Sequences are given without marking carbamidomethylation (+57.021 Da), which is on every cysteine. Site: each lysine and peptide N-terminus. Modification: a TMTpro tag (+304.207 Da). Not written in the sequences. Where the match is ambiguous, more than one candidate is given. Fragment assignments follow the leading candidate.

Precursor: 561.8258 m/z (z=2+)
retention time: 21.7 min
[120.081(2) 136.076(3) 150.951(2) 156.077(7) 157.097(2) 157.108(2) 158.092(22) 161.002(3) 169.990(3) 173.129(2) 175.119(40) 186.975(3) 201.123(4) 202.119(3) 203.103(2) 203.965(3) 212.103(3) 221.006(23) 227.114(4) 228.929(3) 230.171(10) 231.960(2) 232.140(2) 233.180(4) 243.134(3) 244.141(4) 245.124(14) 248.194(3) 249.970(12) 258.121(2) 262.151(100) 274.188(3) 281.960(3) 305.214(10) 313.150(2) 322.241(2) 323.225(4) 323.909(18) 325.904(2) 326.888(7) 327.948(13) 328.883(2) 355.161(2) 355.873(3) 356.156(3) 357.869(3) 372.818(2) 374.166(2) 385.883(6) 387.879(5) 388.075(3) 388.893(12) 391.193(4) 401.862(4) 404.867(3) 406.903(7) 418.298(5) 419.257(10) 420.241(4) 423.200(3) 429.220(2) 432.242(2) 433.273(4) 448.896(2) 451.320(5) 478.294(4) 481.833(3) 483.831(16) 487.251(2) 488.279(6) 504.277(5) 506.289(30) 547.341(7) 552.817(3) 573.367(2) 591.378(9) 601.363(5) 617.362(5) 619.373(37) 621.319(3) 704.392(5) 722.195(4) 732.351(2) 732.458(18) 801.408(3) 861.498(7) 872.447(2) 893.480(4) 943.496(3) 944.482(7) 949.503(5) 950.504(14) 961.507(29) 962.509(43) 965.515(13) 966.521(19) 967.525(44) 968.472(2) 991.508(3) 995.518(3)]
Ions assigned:
175.119  y1 +R
262.151  y2 +S
391.193  y3 +E
504.277  y4 +L
617.362  y5 +L
704.392  y6 +S
419.257  b1 +N
506.289  b2 +S
619.373  b3 +L
732.458  b4 +L
861.498  b5 +E
157.108  y1-H2O
158.092  y1-NH3
244.141  y2-H2O
245.124  y2-NH3
374.166  y3-NH3
487.251  y4-NH3
488.279  b2-H2O
601.363  b3-H2O
478.294  a2
591.378  a3
552.817  precursor-H2O(2+)
173.129  int. SL-CO
201.123  int. SL
243.134  int. LE
305.214  tag ion
Interpretation: NSLLESR
Confidence in the match: firm
Modifications: only the fixed ones | Elemental formula: C41[13C]7H84N12[15N]2O16 | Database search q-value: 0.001 | Organism: Rattus norvegicus | Precursor neutral mass: 1121.637 Da | Residues the ladder does not order: none

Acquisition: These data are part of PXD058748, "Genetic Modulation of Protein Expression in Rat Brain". Sample from Rattus norvegicus. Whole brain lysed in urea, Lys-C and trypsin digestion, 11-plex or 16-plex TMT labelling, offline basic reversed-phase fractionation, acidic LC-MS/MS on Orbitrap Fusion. Recorded for this sample: material: whole brain. Digested with trypsin. The instrument in this experiment was Orbitrap Fusion; ions were fragmented by HCD.